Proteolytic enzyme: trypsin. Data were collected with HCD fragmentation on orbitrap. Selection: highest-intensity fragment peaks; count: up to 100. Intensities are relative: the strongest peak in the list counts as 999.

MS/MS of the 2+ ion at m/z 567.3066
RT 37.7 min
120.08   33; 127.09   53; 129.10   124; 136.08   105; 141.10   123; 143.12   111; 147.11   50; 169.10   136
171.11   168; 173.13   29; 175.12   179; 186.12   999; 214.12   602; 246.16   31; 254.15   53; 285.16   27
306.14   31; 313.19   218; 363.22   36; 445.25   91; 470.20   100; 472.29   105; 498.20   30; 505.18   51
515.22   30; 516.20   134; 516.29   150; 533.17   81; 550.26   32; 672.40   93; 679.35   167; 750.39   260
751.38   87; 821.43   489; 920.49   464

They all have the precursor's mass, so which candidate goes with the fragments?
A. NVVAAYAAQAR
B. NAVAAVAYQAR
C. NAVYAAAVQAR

Which one? A, NVVAAYAAQAR. Series b and y, matched ions: 10 for A, 3 for B and 3 for C.

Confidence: 99%
Ion assignments:
ion	m/z
Y immonium	136.08
internal VA-CO	143.12
internal VA	171.11
y1	175.12
a2	186.12
b2	214.12
y2	246.16
internal AAY	306.14
b3	313.19
y4	445.25
y5	516.29
y6	679.35
y7	750.39
y8	821.43
y9	920.49